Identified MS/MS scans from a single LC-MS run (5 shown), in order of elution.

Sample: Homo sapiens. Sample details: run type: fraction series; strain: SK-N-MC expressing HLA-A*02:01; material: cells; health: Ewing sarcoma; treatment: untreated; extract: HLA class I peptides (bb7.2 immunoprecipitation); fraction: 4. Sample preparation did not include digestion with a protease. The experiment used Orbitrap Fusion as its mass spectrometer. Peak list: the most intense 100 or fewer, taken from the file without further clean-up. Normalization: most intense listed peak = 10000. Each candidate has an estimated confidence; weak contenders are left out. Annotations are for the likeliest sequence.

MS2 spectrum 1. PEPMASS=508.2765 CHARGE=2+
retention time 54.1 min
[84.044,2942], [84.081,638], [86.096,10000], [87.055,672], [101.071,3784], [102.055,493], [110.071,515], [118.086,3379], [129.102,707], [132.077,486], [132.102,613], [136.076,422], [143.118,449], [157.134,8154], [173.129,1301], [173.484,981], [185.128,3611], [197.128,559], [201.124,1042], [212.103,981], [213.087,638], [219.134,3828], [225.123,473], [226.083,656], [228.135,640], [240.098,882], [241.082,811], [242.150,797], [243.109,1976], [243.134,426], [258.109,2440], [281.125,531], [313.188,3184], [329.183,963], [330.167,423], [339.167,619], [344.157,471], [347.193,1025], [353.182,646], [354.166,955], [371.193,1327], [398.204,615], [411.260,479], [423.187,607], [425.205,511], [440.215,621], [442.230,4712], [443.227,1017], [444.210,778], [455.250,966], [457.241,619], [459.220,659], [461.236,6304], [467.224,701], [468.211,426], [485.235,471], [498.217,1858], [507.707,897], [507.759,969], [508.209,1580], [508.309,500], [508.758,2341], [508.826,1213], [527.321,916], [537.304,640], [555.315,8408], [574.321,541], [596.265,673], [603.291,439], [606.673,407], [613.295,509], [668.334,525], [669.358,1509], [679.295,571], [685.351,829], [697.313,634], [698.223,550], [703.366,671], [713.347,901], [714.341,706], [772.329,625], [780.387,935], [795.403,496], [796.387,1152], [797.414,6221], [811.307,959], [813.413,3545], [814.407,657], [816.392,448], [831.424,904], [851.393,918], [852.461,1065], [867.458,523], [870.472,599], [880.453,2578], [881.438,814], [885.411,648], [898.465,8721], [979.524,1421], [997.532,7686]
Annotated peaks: immonium L/I (86.096) | b8 (898.465) | b5 (555.315) | a2 (157.134) | y4 (461.236) | b7 (797.414) | b4 (442.230) | y2 (219.134) | immonium Q (101.071) | b2 (185.128) | y7-H2O (813.413) | y1 (118.086) | b3 (313.188) | immonium E-H2O (84.044) | b8-H2O (880.453) | internal-QE (258.109) | internal-NQ (243.109) | b6 (669.358) | internal-IQE (371.193) | y2-H2O (201.124) | y3 (347.193) | y4-H2O (443.227) | y3-H2O (329.183) | b7-NH3 (780.387) | a5 (527.321) | y7 (831.424) | internal-QE-H2O (240.098) | y6-H2O (685.351) | b8-NH3 (881.438) | internal-IQ (242.150) | y4-NH3 (444.210) | immonium N (87.055) | y6 (703.366) | internal-IQE-H2O (353.182) | internal-LN (228.135) | b5-H2O (537.304) | internal-LNQT (457.241) | a8 (870.472) | y5 (574.321) | b4-NH3 (425.205) | immonium E (102.055) | internal-EL-H2O (225.123) | internal-QELN (485.235) | internal-NQT (344.157) | internal-EL (243.134) | y3-NH3 (330.167)
Peptide call: AIQELNQTV
P(correct): 99%
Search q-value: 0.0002 | Residues whose order the peaks leave open: A1-I2

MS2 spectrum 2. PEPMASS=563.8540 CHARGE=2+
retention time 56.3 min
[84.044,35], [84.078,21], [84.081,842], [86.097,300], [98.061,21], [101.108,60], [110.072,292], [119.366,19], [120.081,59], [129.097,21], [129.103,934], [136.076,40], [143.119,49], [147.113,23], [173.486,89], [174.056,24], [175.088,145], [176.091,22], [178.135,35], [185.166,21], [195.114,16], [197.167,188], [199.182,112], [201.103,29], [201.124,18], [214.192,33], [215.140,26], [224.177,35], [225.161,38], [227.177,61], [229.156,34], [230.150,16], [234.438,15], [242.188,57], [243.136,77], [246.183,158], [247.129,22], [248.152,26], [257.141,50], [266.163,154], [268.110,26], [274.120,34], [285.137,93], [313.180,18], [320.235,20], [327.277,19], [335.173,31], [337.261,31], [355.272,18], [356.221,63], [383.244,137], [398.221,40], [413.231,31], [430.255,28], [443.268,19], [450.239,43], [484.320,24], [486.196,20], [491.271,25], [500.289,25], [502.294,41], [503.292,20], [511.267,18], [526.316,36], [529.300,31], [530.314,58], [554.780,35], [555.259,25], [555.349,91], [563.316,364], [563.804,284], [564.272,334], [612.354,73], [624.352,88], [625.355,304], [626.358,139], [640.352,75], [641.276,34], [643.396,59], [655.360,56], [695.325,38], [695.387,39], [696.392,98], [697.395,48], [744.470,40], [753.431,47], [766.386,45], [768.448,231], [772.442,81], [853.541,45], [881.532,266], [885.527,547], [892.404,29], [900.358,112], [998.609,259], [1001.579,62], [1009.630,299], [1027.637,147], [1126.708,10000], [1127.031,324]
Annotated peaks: parent (1126.708) | immonium K-NH3 (84.081) | y7 (885.527) | immonium L/I (86.097) | b8 (1009.630) | immonium H (110.072) | b7 (881.532) | y8 (998.609) | y2 (246.183) | y3 (383.244) | parent-NH3(2+) (555.349) | y6 (772.442) | a1 (101.108) | immonium F (120.081) | y5 (643.396) | y4 (530.314) | b2 (242.188) | a7 (853.541) | b6 (744.470) | b2-NH3 (225.161) | b2-H2O (224.177) | immonium E-H2O (84.044) | y2-NH3 (229.156) | a2 (214.192) | b3-H2O (337.261) | b4 (484.320) | y7(2+) (443.268) | a3 (327.277) | b3 (355.272)
Peptide call: KILEIFHKV
P(correct): 90%
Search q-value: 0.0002 | Residues whose order the peaks leave open: none

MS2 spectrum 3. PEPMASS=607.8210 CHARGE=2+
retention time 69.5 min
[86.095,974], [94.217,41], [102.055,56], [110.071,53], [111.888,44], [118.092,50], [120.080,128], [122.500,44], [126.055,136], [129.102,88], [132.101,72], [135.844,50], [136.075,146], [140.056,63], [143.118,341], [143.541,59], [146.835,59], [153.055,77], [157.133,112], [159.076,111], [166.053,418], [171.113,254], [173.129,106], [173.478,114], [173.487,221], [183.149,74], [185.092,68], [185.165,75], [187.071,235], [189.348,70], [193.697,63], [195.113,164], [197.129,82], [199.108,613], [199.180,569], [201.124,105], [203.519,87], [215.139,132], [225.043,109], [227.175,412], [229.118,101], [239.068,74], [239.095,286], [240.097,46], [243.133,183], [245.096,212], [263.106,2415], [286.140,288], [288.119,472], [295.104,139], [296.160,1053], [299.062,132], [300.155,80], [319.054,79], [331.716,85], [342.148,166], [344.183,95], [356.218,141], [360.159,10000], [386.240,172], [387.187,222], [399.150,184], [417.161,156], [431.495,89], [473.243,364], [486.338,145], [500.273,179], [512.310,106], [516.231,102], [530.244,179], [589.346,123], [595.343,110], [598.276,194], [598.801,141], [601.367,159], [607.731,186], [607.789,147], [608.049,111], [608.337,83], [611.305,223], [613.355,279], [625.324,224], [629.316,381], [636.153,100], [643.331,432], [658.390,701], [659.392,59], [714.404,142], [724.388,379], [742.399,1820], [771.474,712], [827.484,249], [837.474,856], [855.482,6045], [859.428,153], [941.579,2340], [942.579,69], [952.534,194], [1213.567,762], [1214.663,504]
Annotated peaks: y3 (360.159) | b8 (855.482) | y2 (263.106) | b7 (742.399) | y3-CH4SO (296.160) | immonium L/I (86.095) | b8-H2O (837.474) | y2-CH4SO (199.108) | a2 (199.180) | internal-ETG (288.119) | b6 (643.331) | y1 (166.053) | b2 (227.175) | b7-H2O (724.388) | y4 (473.243) | internal-GEV (286.140) | a8 (827.484) | internal-GE (187.071) | b6-H2O (625.324) | internal-TGEV (387.187) | y2-H2O (245.096) | b9 (952.534) | internal-LE (243.133) | y3-H2O (342.148) | internal-PP (195.113) | internal-ETGE (417.161) | y8 (859.428) | a7 (714.404) | b3 (356.218) | internal-LE-CO (215.139) | internal-TG (159.076) | internal-EV-CO (201.124) | internal-EV (229.118) | internal-LET (344.183) | immonium E (102.055)
Peptide call: ILETGEVIPPM(ox)
P(correct): 99%
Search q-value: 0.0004 | Residues whose order the peaks leave open: T4-E6

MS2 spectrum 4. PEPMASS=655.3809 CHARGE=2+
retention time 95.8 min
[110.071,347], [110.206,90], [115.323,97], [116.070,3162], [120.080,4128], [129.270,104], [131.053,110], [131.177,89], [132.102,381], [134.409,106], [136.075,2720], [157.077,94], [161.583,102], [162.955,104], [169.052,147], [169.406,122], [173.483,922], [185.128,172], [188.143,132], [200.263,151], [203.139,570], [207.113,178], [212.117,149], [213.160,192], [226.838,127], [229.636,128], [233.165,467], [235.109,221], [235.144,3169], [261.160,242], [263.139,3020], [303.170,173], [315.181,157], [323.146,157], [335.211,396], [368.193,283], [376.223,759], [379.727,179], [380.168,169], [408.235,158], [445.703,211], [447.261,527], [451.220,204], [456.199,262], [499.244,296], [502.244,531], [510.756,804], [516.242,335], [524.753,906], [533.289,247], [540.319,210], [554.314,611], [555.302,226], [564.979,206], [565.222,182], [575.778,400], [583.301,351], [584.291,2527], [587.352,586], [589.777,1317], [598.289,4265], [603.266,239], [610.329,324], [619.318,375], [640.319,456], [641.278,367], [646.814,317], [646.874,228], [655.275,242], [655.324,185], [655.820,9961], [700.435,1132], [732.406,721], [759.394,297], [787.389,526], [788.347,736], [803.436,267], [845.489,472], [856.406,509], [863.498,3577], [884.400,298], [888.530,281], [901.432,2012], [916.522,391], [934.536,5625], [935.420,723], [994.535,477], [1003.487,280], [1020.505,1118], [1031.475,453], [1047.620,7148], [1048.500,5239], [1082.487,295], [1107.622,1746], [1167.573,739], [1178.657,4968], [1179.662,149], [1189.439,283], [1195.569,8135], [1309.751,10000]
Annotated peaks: parent (1309.751) | y9 (1047.620) | y8 (934.536) | b10 (1178.657) | y7 (863.498) | a2 (235.144) | b2 (263.139) | immonium Y (136.075) | b9 (1107.622) | y6 (700.435) | b3 (376.223) | b9(2+) (554.314) | y5 (587.352) | y2 (203.139) | b4 (447.261) | b8 (994.535) | y7-H2O (845.489) | y8-H2O (916.522) | y1 (132.102) | b5 (610.329) | y2-H2O (185.128) | b10 13C (1179.662)
Peptide call: YVIAYIRDLAL
P(correct): 99%
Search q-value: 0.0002 | Residues whose order the peaks leave open: Y1-V2, R7-D8
Probable co-eluting peptide: FLGQHGFNFFP (2+), giving y1 (116.070) | b2 (261.160) | b5 (583.301) | b6 (640.319) | b7 (787.389) | b8 (901.432) | b9 (1048.500) | b10 (1195.569)

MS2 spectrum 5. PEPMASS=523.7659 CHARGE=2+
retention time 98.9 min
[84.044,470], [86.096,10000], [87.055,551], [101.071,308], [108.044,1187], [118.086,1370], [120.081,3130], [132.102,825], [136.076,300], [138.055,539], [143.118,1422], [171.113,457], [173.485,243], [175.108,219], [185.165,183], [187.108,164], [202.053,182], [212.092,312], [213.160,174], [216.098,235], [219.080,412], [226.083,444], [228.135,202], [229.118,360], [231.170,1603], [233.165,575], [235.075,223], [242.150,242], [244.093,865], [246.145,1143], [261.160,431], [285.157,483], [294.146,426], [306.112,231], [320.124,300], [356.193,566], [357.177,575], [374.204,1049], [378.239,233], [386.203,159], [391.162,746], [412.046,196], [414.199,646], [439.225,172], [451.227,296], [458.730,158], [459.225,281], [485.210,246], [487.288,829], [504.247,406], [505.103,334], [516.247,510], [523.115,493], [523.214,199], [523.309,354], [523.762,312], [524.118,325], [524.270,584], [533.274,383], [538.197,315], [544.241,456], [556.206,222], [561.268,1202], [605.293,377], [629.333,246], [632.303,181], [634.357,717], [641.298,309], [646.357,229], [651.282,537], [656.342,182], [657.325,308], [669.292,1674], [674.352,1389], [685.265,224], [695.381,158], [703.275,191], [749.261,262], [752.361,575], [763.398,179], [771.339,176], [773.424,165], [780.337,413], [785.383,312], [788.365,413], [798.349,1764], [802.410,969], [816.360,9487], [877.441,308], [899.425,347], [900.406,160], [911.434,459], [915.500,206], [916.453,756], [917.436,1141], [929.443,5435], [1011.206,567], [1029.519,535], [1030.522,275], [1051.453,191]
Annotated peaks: immonium L/I (86.096) | b7 (816.360) | b8 (929.443) | immonium F (120.081) | b7-H2O (798.349) | b6 (669.292) | y2 (231.170) | y1 (118.086) | internal-LF-CO (233.165) | b7-CH4SO (752.361) | b6-H2O (651.282) | b8-H2O (911.434) | internal-LF (261.160) | a7 (788.365) | b2 (219.080) | b6-CH4SO (605.293) | b5-H2O (538.197) | parent(2+) (523.762) | a6 (641.298) | immonium Y (136.076) | y3 (378.239) | b3 (306.112) | internal-M(ox)S (235.075) | b5 (556.206) | y2-H2O (213.160)
Peptide call: AM(ox)SSYLFIV
P(correct): 99%
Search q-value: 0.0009 | Residues whose order the peaks leave open: A1-M2, S4-Y5
Probable co-eluting peptide: GLNEFIQNL (2+), giving y1 (132.102) | b2 (171.113) | y2 (246.145) | b3 (285.157) | y3 (374.204) | b4 (414.199) | y4 (487.288) | b5 (561.268) | y5 (634.357) | b6 (674.352) | y6 (763.398) | b7 (802.410) | y7 (877.441) | b8 (916.453)